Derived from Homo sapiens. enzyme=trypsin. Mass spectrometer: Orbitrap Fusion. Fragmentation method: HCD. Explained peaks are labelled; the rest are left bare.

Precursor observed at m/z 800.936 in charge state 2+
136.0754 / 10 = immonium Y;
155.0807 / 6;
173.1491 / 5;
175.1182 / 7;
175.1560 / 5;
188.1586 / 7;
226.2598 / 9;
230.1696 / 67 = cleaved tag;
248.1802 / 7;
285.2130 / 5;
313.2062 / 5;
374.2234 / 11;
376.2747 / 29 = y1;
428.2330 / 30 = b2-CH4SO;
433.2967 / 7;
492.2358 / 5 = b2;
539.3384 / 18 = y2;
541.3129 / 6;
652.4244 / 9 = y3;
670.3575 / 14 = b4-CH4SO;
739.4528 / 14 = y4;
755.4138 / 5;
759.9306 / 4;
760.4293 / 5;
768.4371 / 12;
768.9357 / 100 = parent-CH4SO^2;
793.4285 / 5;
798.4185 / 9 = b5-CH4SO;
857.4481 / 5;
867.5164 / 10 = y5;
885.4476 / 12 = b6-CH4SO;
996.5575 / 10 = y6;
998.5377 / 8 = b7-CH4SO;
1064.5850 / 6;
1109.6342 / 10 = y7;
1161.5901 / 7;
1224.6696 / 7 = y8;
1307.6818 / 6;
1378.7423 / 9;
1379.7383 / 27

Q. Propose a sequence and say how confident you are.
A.
1. (+229.16)-M(+15.99)DIEQSLYK(+229.16) (99%)

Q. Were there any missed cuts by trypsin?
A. The peptide contains none.